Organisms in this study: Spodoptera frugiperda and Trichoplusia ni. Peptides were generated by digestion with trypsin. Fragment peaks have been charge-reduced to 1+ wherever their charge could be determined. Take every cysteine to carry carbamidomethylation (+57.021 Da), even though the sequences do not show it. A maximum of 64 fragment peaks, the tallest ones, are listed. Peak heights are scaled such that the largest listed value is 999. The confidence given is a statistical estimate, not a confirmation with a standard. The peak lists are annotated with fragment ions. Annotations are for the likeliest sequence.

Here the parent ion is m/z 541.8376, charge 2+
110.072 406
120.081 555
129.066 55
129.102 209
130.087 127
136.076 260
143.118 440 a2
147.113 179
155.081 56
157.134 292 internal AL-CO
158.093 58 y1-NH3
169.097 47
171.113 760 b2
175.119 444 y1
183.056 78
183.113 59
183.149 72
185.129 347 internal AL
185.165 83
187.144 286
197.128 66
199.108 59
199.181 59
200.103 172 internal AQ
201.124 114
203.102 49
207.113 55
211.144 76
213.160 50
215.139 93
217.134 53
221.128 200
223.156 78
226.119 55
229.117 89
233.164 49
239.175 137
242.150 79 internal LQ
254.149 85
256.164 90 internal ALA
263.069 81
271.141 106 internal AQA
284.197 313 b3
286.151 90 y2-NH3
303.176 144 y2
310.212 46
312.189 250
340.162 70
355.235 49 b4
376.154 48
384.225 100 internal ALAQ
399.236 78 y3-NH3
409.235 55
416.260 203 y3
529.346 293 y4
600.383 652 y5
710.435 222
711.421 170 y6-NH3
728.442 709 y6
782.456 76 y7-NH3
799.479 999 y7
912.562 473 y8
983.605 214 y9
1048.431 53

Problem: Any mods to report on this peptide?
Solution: Modifications to report: none.

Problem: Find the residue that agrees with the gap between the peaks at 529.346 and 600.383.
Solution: A gap of 71.037 fits alanine (A), residue mass 71.037.

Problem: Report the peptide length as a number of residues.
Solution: It has 10 residues.

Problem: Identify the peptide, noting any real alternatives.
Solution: VALAQALLQR
Confidence: 99%
Other candidates: nothing close

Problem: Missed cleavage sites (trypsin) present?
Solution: Missed sites: 0.

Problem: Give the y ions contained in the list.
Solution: y1, y2, y3, y4, y5, y6, y7, y8 and y9.

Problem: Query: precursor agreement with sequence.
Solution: m/z (calc) = 541.8377; error = -0.1 ppm.